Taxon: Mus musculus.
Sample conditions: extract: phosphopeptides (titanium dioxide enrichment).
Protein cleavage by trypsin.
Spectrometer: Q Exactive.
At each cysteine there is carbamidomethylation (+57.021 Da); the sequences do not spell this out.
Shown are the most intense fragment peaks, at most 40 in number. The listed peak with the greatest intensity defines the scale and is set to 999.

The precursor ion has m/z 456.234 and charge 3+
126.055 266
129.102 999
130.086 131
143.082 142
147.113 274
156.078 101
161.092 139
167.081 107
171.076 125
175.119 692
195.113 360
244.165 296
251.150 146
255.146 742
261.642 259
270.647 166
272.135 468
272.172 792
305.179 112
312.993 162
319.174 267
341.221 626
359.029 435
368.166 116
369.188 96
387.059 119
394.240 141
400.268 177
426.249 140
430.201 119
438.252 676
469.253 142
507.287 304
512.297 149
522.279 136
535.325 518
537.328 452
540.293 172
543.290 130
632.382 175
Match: RDS[+79.9663]KAPPPPPPK
Chance of being right: 99%
Elemental formula: C58H96N17O19P
Backbone bonds with an ion: 6 of 11
Source protein: Dedicator of cytokinesis protein 5 (Dock5, B2RY04)
Observed mass: 1365.680 Da
Order not fixed by the main ion series: R1-D2, S3-P6
Labelled peaks: {"y1-H2O": 129.102, "y1-NH3": 130.086, "y1": 147.113, "y2": 244.165, "b5-H3PO4++": 270.647, "b2": 272.135, "b6-H3PO4++": 319.174, "y3": 341.221, "b6++": 368.166, "b4-H3PO4": 469.253, "y5": 535.325, "b5-H3PO4": 540.293, "y6": 632.382}